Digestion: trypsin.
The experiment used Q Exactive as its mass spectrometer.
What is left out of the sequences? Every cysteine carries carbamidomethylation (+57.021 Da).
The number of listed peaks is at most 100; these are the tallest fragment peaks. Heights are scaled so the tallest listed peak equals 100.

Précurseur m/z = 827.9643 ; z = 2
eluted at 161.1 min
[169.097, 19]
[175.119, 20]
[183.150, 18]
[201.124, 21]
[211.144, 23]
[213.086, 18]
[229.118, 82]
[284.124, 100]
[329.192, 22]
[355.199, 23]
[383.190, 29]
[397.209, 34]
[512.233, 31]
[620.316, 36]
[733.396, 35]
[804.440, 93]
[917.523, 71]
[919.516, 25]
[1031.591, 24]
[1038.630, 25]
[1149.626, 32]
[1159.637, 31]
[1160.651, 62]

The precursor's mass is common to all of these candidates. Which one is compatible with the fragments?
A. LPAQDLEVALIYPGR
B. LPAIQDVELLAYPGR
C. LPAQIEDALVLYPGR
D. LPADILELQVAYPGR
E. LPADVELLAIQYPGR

E. How many b and y ions does each candidate match? 3 for A, 3 for B, 3 for C, 4 for D and 9 for E.

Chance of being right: 99%
Annotated peaks:
175.119  y1
329.192  y3
620.316  y5
733.396  y6
804.440  y7
917.523  y8
1159.637  y10
211.144  b2
397.209  b4
183.150  a2
169.097  PA internal
201.124  VE-CO internal
229.118  VE internal
284.124  PAD internal
383.190  PADV internal
512.233  PADVE internal